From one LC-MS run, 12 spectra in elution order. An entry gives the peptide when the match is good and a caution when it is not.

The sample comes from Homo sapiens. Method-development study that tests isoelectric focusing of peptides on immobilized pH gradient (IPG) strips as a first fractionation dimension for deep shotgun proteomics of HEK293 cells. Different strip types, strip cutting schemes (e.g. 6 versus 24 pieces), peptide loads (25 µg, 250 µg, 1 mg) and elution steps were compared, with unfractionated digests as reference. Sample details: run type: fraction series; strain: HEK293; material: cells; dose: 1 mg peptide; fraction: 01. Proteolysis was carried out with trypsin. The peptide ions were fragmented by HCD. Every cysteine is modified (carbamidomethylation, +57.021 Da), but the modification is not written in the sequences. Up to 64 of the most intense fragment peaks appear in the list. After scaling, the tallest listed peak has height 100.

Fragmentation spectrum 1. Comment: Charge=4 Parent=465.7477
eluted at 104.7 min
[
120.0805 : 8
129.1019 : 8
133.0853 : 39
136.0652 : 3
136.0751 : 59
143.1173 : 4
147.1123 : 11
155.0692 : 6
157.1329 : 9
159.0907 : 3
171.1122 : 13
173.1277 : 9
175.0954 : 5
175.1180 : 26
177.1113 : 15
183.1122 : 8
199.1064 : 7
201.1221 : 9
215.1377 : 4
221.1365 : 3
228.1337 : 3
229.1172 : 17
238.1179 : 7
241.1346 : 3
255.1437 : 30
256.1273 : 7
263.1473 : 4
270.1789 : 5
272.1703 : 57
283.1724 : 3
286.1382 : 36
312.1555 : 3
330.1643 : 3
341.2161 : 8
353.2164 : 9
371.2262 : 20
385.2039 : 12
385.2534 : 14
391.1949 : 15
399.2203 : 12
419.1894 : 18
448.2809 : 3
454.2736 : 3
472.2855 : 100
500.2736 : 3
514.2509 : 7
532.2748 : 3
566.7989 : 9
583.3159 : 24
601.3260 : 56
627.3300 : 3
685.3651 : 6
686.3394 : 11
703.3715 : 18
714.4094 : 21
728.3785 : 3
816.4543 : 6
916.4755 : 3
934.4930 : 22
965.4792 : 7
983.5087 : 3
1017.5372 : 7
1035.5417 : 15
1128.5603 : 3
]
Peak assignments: {"136.0751": "immonium Y", "143.1173": "int. GL-CO", "171.1122": "int. GL", "175.1180": "y1", "199.1064": "int. TP", "201.1221": "a2", "228.1337": "y4-NH3 2+", "229.1172": "b2", "238.1179": "int. PTG-H2O", "255.1437": "y2-NH3", "256.1273": "int. PTG", "270.1789": "int. GLV", "272.1703": "y2", "286.1382": "b3", "312.1555": "int. VET-H2O", "330.1643": "int. VET", "371.2262": "a4", "385.2039": "int. DGLV", "385.2534": "y3", "399.2203": "b4", "419.1894": "int. PTGY", "454.2736": "y4-H2O", "472.2855": "y4", "532.2748": "int. PTGYI", "566.7989": "y10 2+", "583.3159": "y5-H2O", "601.3260": "y5", "627.3300": "b6", "714.4094": "y6", "728.3785": "b7", "916.4755": "y8-H2O", "934.4930": "y8", "1017.5372": "y9-H2O", "1035.5417": "y9", "1128.5603": "b11-H2O"}
Proposed peptide: LDGLVETPTGYIESLPR, probability 0.99
Monoisotopic mass: 1858.9676 Da
Taxon: Homo sapiens
Neutral mass: 1858.962 Da

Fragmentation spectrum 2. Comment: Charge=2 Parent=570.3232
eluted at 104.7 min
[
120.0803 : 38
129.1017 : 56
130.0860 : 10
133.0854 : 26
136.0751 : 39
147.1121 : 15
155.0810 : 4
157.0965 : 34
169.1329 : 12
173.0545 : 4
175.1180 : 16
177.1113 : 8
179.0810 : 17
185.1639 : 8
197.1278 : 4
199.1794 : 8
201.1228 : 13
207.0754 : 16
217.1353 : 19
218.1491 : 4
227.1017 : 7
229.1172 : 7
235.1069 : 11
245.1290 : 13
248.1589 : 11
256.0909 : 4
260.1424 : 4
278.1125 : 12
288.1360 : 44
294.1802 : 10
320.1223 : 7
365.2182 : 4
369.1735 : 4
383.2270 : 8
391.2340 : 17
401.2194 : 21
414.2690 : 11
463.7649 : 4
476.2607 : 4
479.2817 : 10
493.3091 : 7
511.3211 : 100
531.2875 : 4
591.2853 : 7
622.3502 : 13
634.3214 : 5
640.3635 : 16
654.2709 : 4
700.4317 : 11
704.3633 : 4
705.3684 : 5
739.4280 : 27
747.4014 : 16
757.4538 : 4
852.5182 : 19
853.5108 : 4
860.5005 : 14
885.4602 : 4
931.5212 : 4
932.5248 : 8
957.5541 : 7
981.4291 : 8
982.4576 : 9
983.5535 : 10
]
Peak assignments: {"129.1017": "a1", "130.0860": "y1-NH3", "147.1121": "y1", "157.0965": "b1", "169.1329": "int. PV-CO", "197.1278": "int. PV", "201.1228": "y2-NH3", "217.1353": "int. ML-CO", "218.1491": "y2", "227.1017": "int. EP", "229.1172": "int. VE", "245.1290": "int. ML", "260.1424": "a2", "288.1360": "b2", "294.1802": "int. PPV", "365.2182": "int. PPVA", "401.2194": "b3", "414.2690": "y4", "511.3211": "y5", "622.3502": "y6-H2O", "640.3635": "y6", "739.4280": "y7", "852.5182": "y8", "983.5535": "y9"}
Proposed peptide: [+43.0058]-IMLVEPPVAK, probability 0.99
Monoisotopic mass: 1138.6420 Da
Taxon: Homo sapiens
Neutral mass: 1138.632 Da

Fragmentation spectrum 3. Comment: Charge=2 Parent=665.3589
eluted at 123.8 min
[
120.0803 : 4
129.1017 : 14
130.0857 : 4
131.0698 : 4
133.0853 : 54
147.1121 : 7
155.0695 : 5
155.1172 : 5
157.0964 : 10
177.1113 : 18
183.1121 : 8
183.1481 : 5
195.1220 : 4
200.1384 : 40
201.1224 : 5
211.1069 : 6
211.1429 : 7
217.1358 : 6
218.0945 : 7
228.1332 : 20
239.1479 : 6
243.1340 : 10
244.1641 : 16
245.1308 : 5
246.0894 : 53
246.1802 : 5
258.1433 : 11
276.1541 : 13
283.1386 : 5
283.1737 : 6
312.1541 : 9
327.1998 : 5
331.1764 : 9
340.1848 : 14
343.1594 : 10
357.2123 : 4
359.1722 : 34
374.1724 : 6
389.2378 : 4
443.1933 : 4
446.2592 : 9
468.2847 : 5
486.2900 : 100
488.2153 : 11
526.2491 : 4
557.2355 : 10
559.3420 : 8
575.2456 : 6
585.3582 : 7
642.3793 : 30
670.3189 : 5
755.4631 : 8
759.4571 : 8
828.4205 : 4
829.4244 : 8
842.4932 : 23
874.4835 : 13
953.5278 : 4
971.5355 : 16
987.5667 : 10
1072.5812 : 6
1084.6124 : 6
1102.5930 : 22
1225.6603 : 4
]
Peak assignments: {"129.1017": "y1-H2O", "130.0857": "y1-NH3", "147.1121": "y1", "157.0964": "int. GV", "183.1121": "int. SI-H2O", "183.1481": "int. PL-CO", "201.1224": "int. SI", "211.1429": "int. PL", "217.1358": "int. ML-CO", "218.0945": "a2", "243.1340": "int. LE", "245.1308": "int. ML", "246.0894": "b2", "258.1433": "y2-H2O", "276.1541": "y2", "331.1764": "a3", "340.1848": "int. PLE", "357.2123": "int. SIGV", "359.1722": "b3", "374.1724": "int. MLE", "389.2378": "y3", "486.2900": "y4", "488.2153": "b4", "557.2355": "b5-H2O", "575.2456": "b5", "585.3582": "y5", "642.3793": "y6", "670.3189": "b6-H2O", "755.4631": "y7", "842.4932": "y8", "953.5278": "y9-H2O", "971.5355": "y9", "1084.6124": "y10"}
Proposed peptide: [+43.0058]-AMLESIGVPLEK, probability 0.90
Monoisotopic mass: 1328.7010 Da
Taxon: Homo sapiens
Neutral mass: 1328.703 Da

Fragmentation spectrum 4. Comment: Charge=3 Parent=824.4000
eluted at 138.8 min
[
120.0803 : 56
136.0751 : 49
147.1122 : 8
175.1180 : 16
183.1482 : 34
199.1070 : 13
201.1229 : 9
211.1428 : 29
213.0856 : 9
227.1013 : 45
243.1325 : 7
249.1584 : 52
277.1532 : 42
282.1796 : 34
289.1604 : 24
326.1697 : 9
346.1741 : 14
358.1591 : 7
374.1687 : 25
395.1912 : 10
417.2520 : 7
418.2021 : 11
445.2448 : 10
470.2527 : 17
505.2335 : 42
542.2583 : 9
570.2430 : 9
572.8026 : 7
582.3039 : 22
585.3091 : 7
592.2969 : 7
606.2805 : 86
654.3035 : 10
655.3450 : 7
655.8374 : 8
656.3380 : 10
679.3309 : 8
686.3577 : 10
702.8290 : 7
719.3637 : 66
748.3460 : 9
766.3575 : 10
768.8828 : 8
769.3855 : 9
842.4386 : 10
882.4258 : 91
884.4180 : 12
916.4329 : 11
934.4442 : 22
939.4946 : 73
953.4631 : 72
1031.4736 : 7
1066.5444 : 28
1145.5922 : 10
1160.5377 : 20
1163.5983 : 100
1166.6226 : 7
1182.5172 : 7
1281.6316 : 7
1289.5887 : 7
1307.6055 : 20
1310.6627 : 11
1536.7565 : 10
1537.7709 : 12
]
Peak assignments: {"120.0803": "immonium F", "136.0751": "immonium Y", "175.1180": "y1", "183.1482": "int. PL-CO", "199.1070": "int. PE-CO", "201.1229": "int. LS", "211.1428": "int. PL", "227.1013": "int. PE", "249.1584": "a2", "277.1532": "b2", "282.1796": "int. PLA", "289.1604": "y2", "374.1687": "int. PEF", "395.1912": "int. PAPE", "418.2021": "y3", "445.2448": "int. PLAY", "505.2335": "y4", "542.2583": "int. PAPEF", "582.3039": "y10 2+", "592.2969": "b5", "606.2805": "y5", "655.3450": "int. PEFPLA", "655.8374": "y11 2+", "656.3380": "y11 2+ M+1", "679.3309": "b6", "719.3637": "y6", "748.3460": "b7-H2O", "766.3575": "b7", "768.8828": "y13 2+", "769.3855": "y13 2+ M+1", "882.4258": "y7", "916.4329": "b9-H2O", "934.4442": "b9", "953.4631": "y8", "1066.5444": "y9", "1145.5922": "y10-H2O", "1160.5377": "b11", "1163.5983": "y10", "1289.5887": "b12-H2O", "1307.6055": "b12", "1310.6627": "y11", "1536.7565": "y13", "1537.7709": "y13 M+1"}
Proposed peptide: YILSDSSPAPEFPLAYLTSENR isolated at M+1, probability 0.90
Monoisotopic mass: 2469.2064 Da
Taxon: Homo sapiens
Neutral mass: 2470.178 Da (M+1 peak)

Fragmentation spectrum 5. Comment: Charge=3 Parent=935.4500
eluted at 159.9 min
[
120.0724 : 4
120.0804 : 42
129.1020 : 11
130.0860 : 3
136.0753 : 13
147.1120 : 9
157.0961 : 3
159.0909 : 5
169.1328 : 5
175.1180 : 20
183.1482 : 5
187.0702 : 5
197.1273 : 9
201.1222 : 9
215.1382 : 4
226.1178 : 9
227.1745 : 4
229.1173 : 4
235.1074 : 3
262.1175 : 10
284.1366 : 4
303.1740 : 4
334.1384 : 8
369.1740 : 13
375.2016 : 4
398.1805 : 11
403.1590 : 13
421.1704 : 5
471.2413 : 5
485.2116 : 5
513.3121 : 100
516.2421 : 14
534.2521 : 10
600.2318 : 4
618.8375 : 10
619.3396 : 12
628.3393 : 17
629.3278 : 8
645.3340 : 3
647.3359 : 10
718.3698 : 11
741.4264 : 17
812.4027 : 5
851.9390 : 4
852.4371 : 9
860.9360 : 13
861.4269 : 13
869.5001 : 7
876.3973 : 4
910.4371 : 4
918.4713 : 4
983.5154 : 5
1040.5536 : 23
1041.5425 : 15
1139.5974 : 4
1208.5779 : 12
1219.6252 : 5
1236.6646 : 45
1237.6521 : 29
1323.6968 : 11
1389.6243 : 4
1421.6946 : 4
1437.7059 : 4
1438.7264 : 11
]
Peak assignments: {"120.0804": "immonium F", "129.1020": "int. VG-CO", "136.0753": "immonium Y", "157.0961": "int. VG", "159.0909": "immonium W", "169.1328": "int. PV-CO", "175.1180": "y1", "187.0702": "b2", "197.1273": "int. PV", "201.1222": "int. SL", "227.1745": "int. LL", "229.1173": "int. LD", "235.1074": "int. FS", "284.1366": "int. PW", "303.1740": "y2", "334.1384": "b3", "403.1590": "b4-H2O", "421.1704": "b4", "513.3121": "y4", "516.2421": "b5-H2O", "534.2521": "b5", "618.8375": "y11 2+", "619.3396": "a6", "628.3393": "y5", "629.3278": "b6-H2O", "647.3359": "b6", "718.3698": "b7", "741.4264": "y6", "852.4371": "y15-H2O 2+", "861.4269": "y15 2+", "910.4371": "y16-NH3 2+", "983.5154": "y8", "1040.5536": "y9", "1139.5974": "y10", "1219.6252": "y11-NH3", "1236.6646": "y11", "1323.6968": "y12", "1421.6946": "y13-NH3", "1438.7264": "y13"}
Proposed peptide: DAFSLLAYSDPWN[+0.9840]SPVGNQLDPIQR, probability 0.99
Monoisotopic mass: 2803.3453 Da
Taxon: Homo sapiens
Neutral mass: 2803.328 Da

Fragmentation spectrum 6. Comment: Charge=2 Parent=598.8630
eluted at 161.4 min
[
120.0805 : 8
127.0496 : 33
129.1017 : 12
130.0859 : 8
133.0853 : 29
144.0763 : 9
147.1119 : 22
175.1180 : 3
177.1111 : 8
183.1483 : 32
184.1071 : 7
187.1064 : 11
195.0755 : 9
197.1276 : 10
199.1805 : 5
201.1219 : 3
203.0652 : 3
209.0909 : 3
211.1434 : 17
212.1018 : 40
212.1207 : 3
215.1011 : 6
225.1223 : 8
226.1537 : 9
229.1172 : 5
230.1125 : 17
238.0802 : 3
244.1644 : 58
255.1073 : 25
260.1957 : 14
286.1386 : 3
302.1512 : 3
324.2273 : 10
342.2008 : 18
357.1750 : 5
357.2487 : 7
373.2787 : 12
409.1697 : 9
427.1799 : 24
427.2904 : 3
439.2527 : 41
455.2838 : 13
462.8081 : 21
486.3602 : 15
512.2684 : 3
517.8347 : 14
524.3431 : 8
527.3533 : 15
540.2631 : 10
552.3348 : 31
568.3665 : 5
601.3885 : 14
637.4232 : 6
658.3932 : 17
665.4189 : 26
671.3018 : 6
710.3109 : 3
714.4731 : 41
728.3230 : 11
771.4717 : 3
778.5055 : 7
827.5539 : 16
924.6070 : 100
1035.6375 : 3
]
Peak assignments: {"129.1017": "y1-H2O", "130.0859": "y1-NH3", "147.1119": "y1", "255.1073": "b2-H2O", "260.1957": "y2", "324.2273": "int. PIL", "342.2008": "int. ILD", "373.2787": "y3", "439.2527": "int. PILD", "455.2838": "int. ILDI", "462.8081": "y8 2+", "486.3602": "y4", "517.8347": "y9-H2O 2+", "552.3348": "int. PILDI", "601.3885": "y5", "665.4189": "int. PILDIL", "714.4731": "y6", "827.5539": "y7", "924.6070": "y8", "1035.6375": "y9-NH3"}
Proposed peptide: [+43.0058]-TQPILDILLK, probability 0.99
Monoisotopic mass: 1195.7176 Da
Taxon: Homo sapiens
Neutral mass: 1195.711 Da

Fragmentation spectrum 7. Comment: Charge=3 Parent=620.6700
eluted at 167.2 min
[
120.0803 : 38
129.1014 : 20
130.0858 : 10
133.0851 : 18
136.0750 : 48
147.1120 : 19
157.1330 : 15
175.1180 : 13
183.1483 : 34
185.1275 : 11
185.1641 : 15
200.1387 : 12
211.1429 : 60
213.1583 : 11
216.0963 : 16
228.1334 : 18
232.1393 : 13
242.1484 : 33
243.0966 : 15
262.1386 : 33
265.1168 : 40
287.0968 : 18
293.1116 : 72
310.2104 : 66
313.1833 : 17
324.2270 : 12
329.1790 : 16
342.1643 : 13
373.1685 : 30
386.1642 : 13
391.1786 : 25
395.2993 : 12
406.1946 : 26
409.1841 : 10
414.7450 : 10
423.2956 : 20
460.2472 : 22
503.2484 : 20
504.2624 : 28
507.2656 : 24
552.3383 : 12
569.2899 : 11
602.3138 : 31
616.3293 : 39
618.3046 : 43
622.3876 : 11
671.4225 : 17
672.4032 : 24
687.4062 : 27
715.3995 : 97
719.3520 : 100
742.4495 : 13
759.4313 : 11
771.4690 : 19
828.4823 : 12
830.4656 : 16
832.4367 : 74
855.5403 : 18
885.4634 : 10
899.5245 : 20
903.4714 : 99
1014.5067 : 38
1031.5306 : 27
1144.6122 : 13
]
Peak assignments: {"129.1014": "y1-H2O", "130.0858": "y1-NH3", "136.0750": "immonium Y", "147.1120": "y1", "157.1330": "int. AL-CO", "183.1483": "int. LP-CO", "185.1275": "int. AL", "185.1641": "int. LV-CO", "200.1387": "int. NI-CO", "211.1429": "int. LP", "213.1583": "int. LV", "216.0963": "int. TN", "228.1334": "int. NI", "242.1484": "int. IQ", "262.1386": "y2", "265.1168": "a2", "293.1116": "b2", "310.2104": "int. PLV", "313.1833": "int. IQA", "324.2270": "int. LPL", "329.1790": "int. LTN", "373.1685": "y3-H2O", "391.1786": "y3", "406.1946": "b3", "423.2956": "int. LPLV", "503.2484": "b4", "504.2624": "y4", "507.2656": "y9-H2O 2+", "616.3293": "b5", "618.3046": "y5", "622.3876": "int. PLVIQA", "687.4062": "a6", "715.3995": "b6", "719.3520": "y6", "828.4823": "b7", "832.4367": "y7", "885.4634": "y8-H2O", "903.4714": "y8", "1014.5067": "y9-NH3", "1031.5306": "y9", "1144.6122": "y10"}
Proposed peptide: YELPLVIQALTNIEDK isolated at M+1, probability 0.90
Monoisotopic mass: 1858.0088 Da
Taxon: Homo sapiens
Neutral mass: 1858.988 Da (M+1 peak)

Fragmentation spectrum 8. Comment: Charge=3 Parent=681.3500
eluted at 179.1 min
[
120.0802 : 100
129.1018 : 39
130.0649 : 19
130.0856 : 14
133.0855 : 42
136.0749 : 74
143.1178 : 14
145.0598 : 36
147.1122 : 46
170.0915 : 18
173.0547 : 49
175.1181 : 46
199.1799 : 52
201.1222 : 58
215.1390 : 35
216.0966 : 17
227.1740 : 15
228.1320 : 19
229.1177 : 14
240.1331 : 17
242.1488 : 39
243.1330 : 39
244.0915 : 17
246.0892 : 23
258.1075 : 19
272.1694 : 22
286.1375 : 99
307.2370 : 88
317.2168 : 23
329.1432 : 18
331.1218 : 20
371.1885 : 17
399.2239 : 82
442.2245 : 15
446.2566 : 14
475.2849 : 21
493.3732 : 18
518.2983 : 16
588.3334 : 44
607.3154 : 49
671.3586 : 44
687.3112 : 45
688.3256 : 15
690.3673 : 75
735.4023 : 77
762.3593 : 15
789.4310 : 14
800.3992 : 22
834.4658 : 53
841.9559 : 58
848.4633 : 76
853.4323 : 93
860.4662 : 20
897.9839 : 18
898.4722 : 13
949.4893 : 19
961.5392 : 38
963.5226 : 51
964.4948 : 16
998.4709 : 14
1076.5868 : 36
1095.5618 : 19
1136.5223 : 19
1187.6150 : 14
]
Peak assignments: {"120.0802": "immonium F", "129.1018": "y1-H2O", "130.0856": "y1-NH3", "145.0598": "b1", "147.1122": "y1", "258.1075": "int. AEG", "317.2168": "y3", "329.1432": "int. AAEG", "331.1218": "int. SQD", "371.1885": "int. QLE", "446.2566": "y4", "588.3334": "y6", "671.3586": "y12 2+", "735.4023": "y7", "834.4658": "y8", "841.9559": "y15 2+", "949.4893": "y17 2+", "963.5226": "y9", "1076.5868": "y10", "1187.6150": "y11-NH3"}
Proposed peptide: [+43.0058]-TSQDLIHQLEVFAAEGLK, probability 0.99
Monoisotopic mass: 2041.0480 Da
Taxon: Homo sapiens
Neutral mass: 2041.028 Da

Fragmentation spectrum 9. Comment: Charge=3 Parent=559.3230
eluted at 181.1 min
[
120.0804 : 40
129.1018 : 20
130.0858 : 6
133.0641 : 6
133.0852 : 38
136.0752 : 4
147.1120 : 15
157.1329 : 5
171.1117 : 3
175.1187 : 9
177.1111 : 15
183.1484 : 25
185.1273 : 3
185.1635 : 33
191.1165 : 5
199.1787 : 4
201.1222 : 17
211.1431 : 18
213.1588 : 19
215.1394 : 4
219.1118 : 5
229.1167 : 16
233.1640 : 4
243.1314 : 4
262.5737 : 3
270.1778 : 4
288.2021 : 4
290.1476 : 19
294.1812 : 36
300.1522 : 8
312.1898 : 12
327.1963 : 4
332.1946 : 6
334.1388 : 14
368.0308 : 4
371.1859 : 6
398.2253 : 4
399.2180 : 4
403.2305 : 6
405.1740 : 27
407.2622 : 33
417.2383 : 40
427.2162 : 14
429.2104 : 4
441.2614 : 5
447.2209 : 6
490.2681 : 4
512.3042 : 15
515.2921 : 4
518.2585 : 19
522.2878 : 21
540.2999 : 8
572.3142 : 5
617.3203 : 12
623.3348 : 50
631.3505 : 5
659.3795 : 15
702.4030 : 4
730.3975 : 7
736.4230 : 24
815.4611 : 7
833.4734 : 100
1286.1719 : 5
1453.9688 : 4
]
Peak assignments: {"120.0804": "immonium F", "129.1018": "y1-H2O", "130.0858": "y1-NH3", "147.1120": "y1", "157.1329": "int. AL-CO", "183.1484": "int. LP-CO", "185.1273": "int. AL", "185.1635": "a2", "191.1165": "int. AF-CO", "201.1222": "int. LD-CO", "211.1431": "int. LP", "213.1588": "b2", "215.1394": "int. LT", "219.1118": "int. AF", "229.1167": "int. LD", "290.1476": "int. AFA", "294.1812": "y2", "300.1522": "int. LDA", "312.1898": "int. PLT", "332.1946": "int. FAL", "334.1388": "int. DAF", "403.2305": "int. AFAL", "405.1740": "int. DAFA", "407.2622": "y3", "417.2383": "y7 2+", "427.2162": "int. PLTN[+0.9840]", "441.2614": "b4", "447.2209": "int. LDAF", "512.3042": "b5", "522.2878": "y4", "540.2999": "int. PLTN[+0.9840]L", "623.3348": "y5", "659.3795": "b6", "730.3975": "b7", "736.4230": "y6", "815.4611": "y7-H2O", "833.4734": "y7"}
Proposed peptide: LVLDAFALPLTN[+0.9840]LFK, probability 0.99
Monoisotopic mass: 1674.9596 Da
Taxon: Homo sapiens
Neutral mass: 1674.947 Da

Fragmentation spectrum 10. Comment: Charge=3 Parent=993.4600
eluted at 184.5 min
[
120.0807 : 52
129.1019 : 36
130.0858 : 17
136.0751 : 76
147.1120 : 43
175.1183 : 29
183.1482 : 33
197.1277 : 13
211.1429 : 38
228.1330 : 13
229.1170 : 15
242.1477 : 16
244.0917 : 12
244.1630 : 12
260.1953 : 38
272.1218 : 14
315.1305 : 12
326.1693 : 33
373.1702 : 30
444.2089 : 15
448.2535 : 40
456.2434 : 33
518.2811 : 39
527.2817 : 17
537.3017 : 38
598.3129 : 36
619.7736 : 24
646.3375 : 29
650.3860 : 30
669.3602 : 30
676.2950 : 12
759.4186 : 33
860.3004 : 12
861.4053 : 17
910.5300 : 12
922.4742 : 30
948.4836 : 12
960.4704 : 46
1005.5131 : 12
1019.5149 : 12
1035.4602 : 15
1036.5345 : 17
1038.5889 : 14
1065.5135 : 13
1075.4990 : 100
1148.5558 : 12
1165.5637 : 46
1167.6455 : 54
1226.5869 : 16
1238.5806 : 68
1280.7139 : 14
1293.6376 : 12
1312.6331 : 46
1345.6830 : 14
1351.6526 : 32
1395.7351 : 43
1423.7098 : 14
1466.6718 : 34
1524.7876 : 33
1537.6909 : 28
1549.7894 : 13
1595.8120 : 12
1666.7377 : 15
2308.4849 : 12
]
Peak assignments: {"120.0807": "immonium F", "129.1019": "y1-H2O", "130.0858": "y1-NH3", "136.0751": "immonium Y", "147.1120": "y1", "183.1482": "int. PI-CO", "211.1429": "int. PI", "229.1170": "int. ID", "242.1477": "int. LQ", "244.0917": "int. EN", "260.1953": "y2", "518.2811": "y4", "646.3375": "y5", "759.4186": "y6", "861.4053": "b7", "922.4742": "y7", "960.4704": "b8", "1036.5345": "y8", "1075.4990": "b9", "1148.5558": "y9-NH3", "1165.5637": "y9", "1238.5806": "b10", "1312.6331": "y10", "1351.6526": "b11", "1466.6718": "b12", "1537.6909": "b13", "1666.7377": "b14"}
Proposed peptide: DESYRPIVDYIDAQ[+0.9840]FENYLQEELK, probability 0.75 / DESYRPIVDYIDAQFENYLQEELK isolated at M+1, probability 0.20
Taxon: Homo sapiens
Neutral mass: 2977.358 Da

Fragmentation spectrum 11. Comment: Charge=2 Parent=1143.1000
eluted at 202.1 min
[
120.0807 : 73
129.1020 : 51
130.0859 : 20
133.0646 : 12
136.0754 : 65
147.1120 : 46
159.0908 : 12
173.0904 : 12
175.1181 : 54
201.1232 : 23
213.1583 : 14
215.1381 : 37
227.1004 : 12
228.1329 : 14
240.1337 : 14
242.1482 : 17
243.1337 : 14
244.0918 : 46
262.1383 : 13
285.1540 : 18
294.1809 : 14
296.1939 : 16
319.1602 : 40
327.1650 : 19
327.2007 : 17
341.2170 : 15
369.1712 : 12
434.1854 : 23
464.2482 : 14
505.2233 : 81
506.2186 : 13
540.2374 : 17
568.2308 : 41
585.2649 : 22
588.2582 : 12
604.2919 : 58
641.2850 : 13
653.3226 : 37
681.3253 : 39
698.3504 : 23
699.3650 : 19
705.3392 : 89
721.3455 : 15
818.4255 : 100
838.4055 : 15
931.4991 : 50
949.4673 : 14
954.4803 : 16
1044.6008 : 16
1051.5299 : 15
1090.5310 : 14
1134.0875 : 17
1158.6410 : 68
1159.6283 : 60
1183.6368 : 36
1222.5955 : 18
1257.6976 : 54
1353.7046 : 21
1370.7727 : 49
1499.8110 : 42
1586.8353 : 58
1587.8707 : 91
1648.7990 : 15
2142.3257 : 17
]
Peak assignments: {"129.1020": "y1-H2O", "130.0859": "y1-NH3", "147.1120": "y1", "201.1232": "int. LS", "213.1583": "int. LV", "215.1381": "int. LT", "228.1329": "int. NL", "243.1337": "int. EL", "244.0918": "int. DQ", "262.1383": "y2", "285.1540": "int. GNL", "319.1602": "y3", "327.2007": "int. LVN", "341.2170": "int. NLI", "434.1854": "y4", "505.2233": "y5", "568.2308": "b6-NH3", "585.2649": "b6", "604.2919": "y6", "681.3253": "b7-NH3", "698.3504": "b7", "705.3392": "y7", "818.4255": "y8", "931.4991": "y9", "1044.6008": "y10", "1134.0875": "precursor-NH3 2+", "1158.6410": "y11", "1222.5955": "b12-H2O", "1257.6976": "y12", "1353.7046": "b13", "1370.7727": "y13", "1499.8110": "y14", "1586.8353": "y15"}
Proposed peptide: LGDQGNLSELVNLILTVADGDK isolated at M+1, probability 0.90
Monoisotopic mass: 2283.1958 Da
Taxon: Homo sapiens
Neutral mass: 2284.185 Da (M+1 peak)

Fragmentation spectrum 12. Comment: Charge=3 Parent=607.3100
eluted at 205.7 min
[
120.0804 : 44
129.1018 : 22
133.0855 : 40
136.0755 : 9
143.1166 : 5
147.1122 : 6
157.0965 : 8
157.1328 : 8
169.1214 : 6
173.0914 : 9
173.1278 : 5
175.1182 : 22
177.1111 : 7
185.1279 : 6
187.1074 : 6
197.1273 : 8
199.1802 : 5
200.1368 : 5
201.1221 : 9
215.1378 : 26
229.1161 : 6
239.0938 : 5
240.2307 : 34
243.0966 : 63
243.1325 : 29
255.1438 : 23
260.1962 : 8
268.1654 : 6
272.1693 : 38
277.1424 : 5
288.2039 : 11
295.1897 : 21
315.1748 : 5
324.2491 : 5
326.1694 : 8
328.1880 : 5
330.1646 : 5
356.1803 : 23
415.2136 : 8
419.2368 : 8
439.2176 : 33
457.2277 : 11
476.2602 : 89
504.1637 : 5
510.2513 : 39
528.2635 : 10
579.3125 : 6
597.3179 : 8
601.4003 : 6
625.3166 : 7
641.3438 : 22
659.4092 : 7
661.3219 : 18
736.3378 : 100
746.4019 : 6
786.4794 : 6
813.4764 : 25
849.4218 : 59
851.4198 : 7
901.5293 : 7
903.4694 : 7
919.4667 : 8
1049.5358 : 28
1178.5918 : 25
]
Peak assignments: {"120.0804": "immonium F", "175.1182": "y1", "255.1438": "y2-NH3", "272.1693": "y2", "330.1646": "int. LES", "415.2136": "int. ELTA", "419.2368": "y3", "476.2602": "y4", "736.3378": "y6", "849.4218": "y7", "1049.5358": "y9"}
Proposed peptide: [+43.0058]-AELTALESLIEMGFPR, probability 0.99
Monoisotopic mass: 1818.9186 Da
Taxon: Homo sapiens
Neutral mass: 1818.908 Da